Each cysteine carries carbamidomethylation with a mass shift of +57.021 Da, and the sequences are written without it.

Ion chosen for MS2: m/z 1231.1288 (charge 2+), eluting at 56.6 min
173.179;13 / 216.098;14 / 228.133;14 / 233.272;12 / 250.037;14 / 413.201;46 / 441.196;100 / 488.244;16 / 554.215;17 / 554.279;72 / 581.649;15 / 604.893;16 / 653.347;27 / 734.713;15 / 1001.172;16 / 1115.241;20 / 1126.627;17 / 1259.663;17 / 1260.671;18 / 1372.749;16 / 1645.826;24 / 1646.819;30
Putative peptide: [-17.0265]-QTDLLVVTGDIGAAYM[+15.9949]GLQVLER, 0.60
Annotated peaks:
ion	m/z
a4	413.20
b4	441.20
b5	554.28
b6	653.35
y13-CH4SO	1372.75

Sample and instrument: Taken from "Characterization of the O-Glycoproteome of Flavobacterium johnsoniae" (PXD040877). The sample analysed here came from Flavobacterium johnsoniae UW101. Sample details: strain: UW101; material: soluble fraction; extract: SDS-PAGE gel bands, trypsin digest. Proteins were subjected to digestion with trypsin. Measurements were performed with Orbitrap Fusion Lumos as the instrument.